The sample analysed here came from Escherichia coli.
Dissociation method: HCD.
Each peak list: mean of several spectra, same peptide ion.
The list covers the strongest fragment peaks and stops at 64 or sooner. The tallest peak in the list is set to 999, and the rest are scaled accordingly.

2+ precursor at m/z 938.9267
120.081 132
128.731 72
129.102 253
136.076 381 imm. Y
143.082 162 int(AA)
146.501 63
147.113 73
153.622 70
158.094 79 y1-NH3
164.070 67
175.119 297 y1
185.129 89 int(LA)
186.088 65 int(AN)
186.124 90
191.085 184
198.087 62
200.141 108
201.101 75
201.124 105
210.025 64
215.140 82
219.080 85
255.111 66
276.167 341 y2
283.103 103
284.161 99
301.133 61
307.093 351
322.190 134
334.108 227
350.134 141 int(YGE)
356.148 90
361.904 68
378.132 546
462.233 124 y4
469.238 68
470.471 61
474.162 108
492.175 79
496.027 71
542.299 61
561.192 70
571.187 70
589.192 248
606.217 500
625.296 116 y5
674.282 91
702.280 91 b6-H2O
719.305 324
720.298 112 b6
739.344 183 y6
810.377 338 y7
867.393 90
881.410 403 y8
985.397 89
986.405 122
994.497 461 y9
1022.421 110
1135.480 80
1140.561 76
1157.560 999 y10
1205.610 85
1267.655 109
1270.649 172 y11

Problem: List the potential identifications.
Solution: {"Y(no)DANNIYLAANYGETR": "near certain, 99%"}

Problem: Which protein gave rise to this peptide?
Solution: Outer membrane porin F (ompF, P02931), residues 242 to 257.